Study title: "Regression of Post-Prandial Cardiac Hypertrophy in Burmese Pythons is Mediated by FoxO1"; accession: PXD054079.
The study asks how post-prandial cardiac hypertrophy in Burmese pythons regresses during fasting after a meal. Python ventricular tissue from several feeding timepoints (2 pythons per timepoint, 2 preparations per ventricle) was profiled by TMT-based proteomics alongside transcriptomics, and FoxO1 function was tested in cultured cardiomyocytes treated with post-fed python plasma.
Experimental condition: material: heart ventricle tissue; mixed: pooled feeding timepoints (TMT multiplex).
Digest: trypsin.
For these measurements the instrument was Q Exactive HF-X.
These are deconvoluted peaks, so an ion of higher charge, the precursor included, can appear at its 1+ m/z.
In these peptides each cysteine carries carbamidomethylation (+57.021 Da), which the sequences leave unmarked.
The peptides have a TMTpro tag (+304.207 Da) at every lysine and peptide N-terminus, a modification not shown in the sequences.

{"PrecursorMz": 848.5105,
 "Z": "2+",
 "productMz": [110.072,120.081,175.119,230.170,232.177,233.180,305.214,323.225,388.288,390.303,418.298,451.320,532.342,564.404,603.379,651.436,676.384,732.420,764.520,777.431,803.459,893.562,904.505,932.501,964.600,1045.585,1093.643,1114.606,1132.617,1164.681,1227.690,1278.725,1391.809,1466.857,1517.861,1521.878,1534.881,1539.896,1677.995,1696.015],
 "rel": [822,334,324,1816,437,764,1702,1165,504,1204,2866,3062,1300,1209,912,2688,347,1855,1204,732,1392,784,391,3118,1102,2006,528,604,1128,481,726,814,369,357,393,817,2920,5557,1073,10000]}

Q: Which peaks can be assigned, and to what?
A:
451.320  y1 +K
564.404  y2 +L
651.436  y3 +S
764.520  y4 +I
893.562  y5 +E
964.600  y6 +A
1093.643  y7 +E
1164.681  y8 +A
1278.725  y9 +N
418.298  b1 +L
532.342  b2 +N
603.379  b3 +A
732.420  b4 +E
803.459  b5 +A
932.501  b6 +E
1045.585  b7 +I
1132.617  b8 +S
1114.606  b8-H2O
1227.690  b9-H2O
390.303  a1
904.505  a6
1696.015  precursor
305.214  cleaved tag

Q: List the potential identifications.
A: LNAEAEISLK, very high, 99%

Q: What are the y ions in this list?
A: y1, y2, y3, y4, y5, y6, y7, y8 and y9.